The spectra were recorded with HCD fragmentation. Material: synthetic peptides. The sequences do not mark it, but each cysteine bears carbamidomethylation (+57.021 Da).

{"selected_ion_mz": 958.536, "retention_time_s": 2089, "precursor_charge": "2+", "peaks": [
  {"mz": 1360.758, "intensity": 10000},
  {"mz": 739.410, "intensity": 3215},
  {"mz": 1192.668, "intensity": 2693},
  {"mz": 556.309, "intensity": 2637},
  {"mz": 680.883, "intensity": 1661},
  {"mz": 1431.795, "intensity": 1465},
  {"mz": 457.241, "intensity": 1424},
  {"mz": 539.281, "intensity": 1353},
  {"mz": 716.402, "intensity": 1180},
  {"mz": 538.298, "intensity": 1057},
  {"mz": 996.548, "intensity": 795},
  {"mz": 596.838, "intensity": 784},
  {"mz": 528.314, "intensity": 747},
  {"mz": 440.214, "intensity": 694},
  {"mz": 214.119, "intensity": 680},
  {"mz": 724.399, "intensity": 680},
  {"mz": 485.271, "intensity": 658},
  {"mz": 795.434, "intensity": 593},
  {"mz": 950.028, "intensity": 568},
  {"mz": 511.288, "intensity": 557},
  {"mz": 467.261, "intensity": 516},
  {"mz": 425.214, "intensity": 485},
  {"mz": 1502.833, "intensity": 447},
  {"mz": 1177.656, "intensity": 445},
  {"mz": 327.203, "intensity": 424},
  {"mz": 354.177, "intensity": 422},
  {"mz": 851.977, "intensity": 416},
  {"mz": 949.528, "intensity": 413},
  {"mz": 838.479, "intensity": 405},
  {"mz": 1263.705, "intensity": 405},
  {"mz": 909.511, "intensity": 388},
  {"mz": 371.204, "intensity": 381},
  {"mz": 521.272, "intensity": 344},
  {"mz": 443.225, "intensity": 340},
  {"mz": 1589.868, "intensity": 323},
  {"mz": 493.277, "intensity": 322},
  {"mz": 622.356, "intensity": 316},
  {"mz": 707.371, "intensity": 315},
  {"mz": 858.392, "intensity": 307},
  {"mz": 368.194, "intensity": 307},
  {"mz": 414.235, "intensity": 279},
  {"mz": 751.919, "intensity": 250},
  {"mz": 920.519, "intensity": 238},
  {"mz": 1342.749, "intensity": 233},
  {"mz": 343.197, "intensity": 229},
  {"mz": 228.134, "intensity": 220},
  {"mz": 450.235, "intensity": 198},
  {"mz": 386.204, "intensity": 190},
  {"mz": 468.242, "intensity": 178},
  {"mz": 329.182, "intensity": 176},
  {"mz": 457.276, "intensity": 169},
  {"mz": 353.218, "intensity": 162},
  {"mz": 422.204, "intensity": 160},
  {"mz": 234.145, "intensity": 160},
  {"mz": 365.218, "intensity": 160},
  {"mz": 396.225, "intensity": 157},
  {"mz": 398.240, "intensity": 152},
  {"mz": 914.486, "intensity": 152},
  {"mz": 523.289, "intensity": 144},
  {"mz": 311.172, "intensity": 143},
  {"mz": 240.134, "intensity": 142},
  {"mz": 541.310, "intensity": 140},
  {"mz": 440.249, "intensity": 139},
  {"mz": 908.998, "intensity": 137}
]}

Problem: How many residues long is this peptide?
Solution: The peptide is 20 residues long.

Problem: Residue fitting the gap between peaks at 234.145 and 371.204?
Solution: Peak-to-peak difference 137.059; matches histidine (H), residue mass 137.059.

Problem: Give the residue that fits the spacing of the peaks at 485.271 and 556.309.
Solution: That is a gap of 71.038, so it matches alanine (A) (residue mass 71.037).

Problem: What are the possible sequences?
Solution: VNLSAAPAPVSAVPTGLHSK
Estimated confidence: secure
Could also be: none

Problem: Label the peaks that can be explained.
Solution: 214.119: b2, 228.134: int(NL), 234.145: y2, 240.134: int(AAP), 311.172: int(AAPA), 327.203: b3, 343.197: int(LSAA), 354.177: y3-NH3, 365.218: int(PAPV), 371.204: y3, 386.204: int(NLSA), 396.225: b4-H2O, 414.235: b4, 457.276: a5, 467.261: b5-H2O, 468.242: b5-NH3, 485.271: b5, 523.289: int(PAPVSA), 528.314: a6, 538.298: b6-H2O, 539.281: b6-NH3, 541.310: y5, 556.309: b6, 596.838: y12^2, 680.883: y14^2, 707.371: b8-NH3, 716.402: y15^2, 724.399: b8, 739.410: y7, 751.919: y16^2, 795.434: y17^2, 838.479: y8, 851.977: y18^2, 908.998: y19^2, 909.511: y9, 920.519: b10, 949.528: prec-H2O^2, 950.028: prec-NH3^2, 996.548: y10, 1177.656: b13, 1192.668: y12, 1263.705: y13, 1342.749: y14-H2O, 1360.758: y14, 1431.795: y15, 1502.833: y16, 1589.868: y17